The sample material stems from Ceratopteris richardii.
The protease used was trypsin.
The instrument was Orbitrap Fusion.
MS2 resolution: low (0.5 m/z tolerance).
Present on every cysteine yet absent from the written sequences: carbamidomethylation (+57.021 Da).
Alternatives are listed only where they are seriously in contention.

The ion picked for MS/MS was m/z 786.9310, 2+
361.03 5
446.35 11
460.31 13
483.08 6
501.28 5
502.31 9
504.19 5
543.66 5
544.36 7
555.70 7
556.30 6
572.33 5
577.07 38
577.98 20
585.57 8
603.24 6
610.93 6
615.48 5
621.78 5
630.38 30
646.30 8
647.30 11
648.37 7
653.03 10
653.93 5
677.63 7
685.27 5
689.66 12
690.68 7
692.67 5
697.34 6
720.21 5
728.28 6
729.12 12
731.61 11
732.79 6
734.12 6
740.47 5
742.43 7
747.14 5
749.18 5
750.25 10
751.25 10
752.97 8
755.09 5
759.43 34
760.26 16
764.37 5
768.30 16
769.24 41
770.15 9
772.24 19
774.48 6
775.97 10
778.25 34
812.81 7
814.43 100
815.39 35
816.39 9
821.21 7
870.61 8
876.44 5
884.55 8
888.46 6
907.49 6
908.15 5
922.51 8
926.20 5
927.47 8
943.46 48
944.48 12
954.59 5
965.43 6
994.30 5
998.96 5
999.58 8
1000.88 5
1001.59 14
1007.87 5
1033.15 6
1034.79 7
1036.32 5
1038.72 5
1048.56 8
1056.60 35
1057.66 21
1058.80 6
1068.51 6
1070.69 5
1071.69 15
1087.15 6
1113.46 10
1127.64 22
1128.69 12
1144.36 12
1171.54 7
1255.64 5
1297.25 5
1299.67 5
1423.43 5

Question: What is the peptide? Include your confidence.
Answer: FGLQALEPAWITAR, probability 99%

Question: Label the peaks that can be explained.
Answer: b4 = 446.35, y4 = 460.31, b6 = 630.38, y5 = 646.30, b7-NH3 = 742.43, b7 = 759.43, b7 13C = 760.26, p-H2O++ = 778.25, y7 = 814.43, y7 13C = 815.39, b9 = 927.47, y8 = 943.46, y8 13C = 944.48, y9 = 1056.60, y9 13C = 1057.66, b10 = 1113.46, y10 = 1127.64, y10 13C = 1128.69, y11 = 1255.64

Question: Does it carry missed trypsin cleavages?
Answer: There are none.

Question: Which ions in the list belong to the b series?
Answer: b4, b6, b7, b9 and b10.